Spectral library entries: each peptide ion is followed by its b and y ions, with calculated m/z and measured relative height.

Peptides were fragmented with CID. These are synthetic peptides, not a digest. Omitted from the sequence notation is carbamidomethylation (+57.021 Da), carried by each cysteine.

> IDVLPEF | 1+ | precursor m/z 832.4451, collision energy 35
328.187	50	b3
392.182	999	y3
441.271	80	b4
505.266	60	y4
538.324	30	b5
604.334	20	y5
667.366	240	b6

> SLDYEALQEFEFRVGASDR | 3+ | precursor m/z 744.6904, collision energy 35
316.150	50	b3
380.707	10	y7^2
454.241	70	y8^2
479.214	30	b4
505.237	50	y5
518.762	80	y9^2
592.296	80	y10^2
604.305	30	y6
608.256	40	b5
656.818	120	y11^2
679.293	40	b6
720.847	140	y12^2
777.389	210	y13^2
792.377	40	b7
812.908	380	y14^2
814.883	70	b13^2
864.417	50	b14^2
877.429	330	y15^2
920.436	20	b8
928.447	10	b16^2
958.961	310	y16^2
1016.474	999	y17^2
1049.479	20	b9
1196.547	10	b10
1325.590	10	b11

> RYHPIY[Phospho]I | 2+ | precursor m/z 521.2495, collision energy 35
320.172	130	b2
334.187	50	b5^2
375.132	150	y2
443.199	20	y6^2
455.702	999	b6^2
457.231	400	b3
488.216	20	y3
554.283	10	b4
585.268	360	y4
667.367	370	b5
722.327	20	y5
885.391	10	y6
910.397	20	b6

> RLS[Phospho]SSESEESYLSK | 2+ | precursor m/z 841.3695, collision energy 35
270.192	240	b2
347.229	170	y3
414.168	70	b7^2
437.191	90	b3
471.724	200	y8^2
478.690	20	b8^2
510.292	200	y4
524.223	50	b4
543.211	50	b9^2
579.762	100	y10^2
586.727	10	b10^2
597.324	999	y5
611.255	130	b5
623.278	30	y11^2
668.259	60	b11^2
706.777	60	y12^2
724.801	20	b12^2
726.367	360	y6
740.297	180	b6
763.319	80	y13^2
768.317	130	b13^2
827.329	30	b7
855.409	100	y7
942.441	500	y8
956.372	130	b8
1071.484	110	y9
1085.415	330	b9
1158.516	200	y10
1172.447	90	b10
1245.548	500	y11
1335.510	140	b11
1412.547	250	y12
1448.594	280	b12
1535.626	20	b13

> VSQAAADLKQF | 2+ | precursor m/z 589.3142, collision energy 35
166.086	22	y1
187.108	11	b2
294.145	333	y2
315.166	78	b3
325.679	11	y5^2
361.198	33	y6^2
386.203	233	b4
396.716	11	y7^2
422.240	511	y3
432.235	22	y8^2
442.745	255	b9^2
457.241	344	b5
496.264	355	y9^2
506.775	999	b10^2
528.278	566	b6
535.324	333	y4
539.780	244	y10^2
643.305	222	b7
650.351	533	y5
721.388	666	y6
756.389	721	b8
792.425	699	y7
863.462	311	y8
884.484	833	b9
991.521	33	y9
1012.542	611	b10
1078.553	44	y10

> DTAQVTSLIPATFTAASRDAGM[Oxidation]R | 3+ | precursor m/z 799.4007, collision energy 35
416.178	40	b4
515.246	100	b5
616.294	50	b6
703.326	60	b7
721.341	40	y6
734.354	230	y14^2
790.896	360	y15^2
816.410	40	b8
847.438	250	y16^2
890.954	350	y17^2
929.494	40	b9
941.478	999	y18^2
991.012	370	y19^2
1055.042	80	y20^2
1090.560	20	y21^2

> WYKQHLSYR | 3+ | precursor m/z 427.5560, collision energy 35
169.595	152	y2^2
175.119	98	y1
269.653	43	y4^2
338.182	109	y2
350.150	185	b2
372.185	141	b5^2
402.212	195	y6^2
425.214	22	y3
466.259	521	y7^2
472.243	130	b7^2
538.298	337	y4
547.791	999	y8^2
553.775	152	b8^2
675.357	65	y5
743.362	33	b5
803.416	65	y6

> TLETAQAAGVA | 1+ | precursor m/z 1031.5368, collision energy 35
445.229	10	b4
516.278	10	y6
587.315	20	y7
644.325	20	b6
715.362	30	b7
786.399	130	b8
843.421	120	b9
942.489	999	b10

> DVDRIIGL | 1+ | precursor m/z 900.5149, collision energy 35
330.130	20	b3
486.231	160	b4
571.393	719	y5
599.315	70	b5
686.420	60	y6
712.399	80	b6
769.420	420	b7
785.488	999	y7

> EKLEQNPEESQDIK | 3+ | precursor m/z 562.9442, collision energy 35
258.145	10	b2
260.197	90	y2
295.661	10	y5^2
360.182	30	y6^2
371.229	30	b3
375.224	50	y3
420.217	10	b7^2
473.230	999	y8^2
484.738	280	b8^2
500.271	30	b4
503.282	80	y4
530.251	260	y9^2
549.259	120	b9^2
590.314	310	y5
592.775	60	b10^2
594.281	90	y10^2
628.330	50	b5
656.804	30	b11^2
658.802	30	y11^2
714.318	150	b12^2
715.344	110	y12^2
719.357	599	y6
742.373	200	b6
770.860	180	b13^2
848.400	50	y7
945.452	110	y8
968.468	20	b8

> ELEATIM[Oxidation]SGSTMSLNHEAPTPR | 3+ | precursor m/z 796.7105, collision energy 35
372.177	20	b3
470.272	50	y4
517.773	20	y9^2
541.309	40	y5
544.261	30	b5
561.289	70	y10^2
626.809	50	y11^2
657.345	30	b6
670.352	20	y6
720.849	80	y13^2
749.359	210	y14^2
807.411	10	y7
866.393	999	y16^2
891.413	30	b8
921.454	20	y8
922.935	629	y17^2
924.411	130	b17^2
959.930	30	b18^2
973.459	629	y18^2
1008.977	400	y19^2
1073.499	260	y20^2
1121.570	20	y10

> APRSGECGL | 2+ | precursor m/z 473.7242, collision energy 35
169.097	30	b2
189.123	290	y2
299.651	20	b6^2
325.198	250	b3
349.154	509	y3
379.666	490	b7^2
389.679	80	y7^2
408.177	999	b8^2
412.230	30	b4
438.206	400	y8^2
469.252	40	b5
535.218	30	y5
598.294	759	b6
622.250	190	y6
758.325	549	b7
778.351	110	y7
815.346	300	b8
875.404	20	y8

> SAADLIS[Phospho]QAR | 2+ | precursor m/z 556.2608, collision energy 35
159.076	20	b2
175.119	200	y1
230.114	70	b3
246.156	130	y2
327.652	100	y5^2
345.140	180	b4
374.215	100	y3
384.194	40	y6^2
441.708	90	y7^2
458.225	470	b5
477.226	599	y8^2
512.745	70	y9^2
541.213	999	y4
571.309	290	b6
654.297	440	y5
738.307	30	b7
767.381	190	y6
866.366	50	b8
882.408	270	y7
937.403	130	b9
953.445	120	y8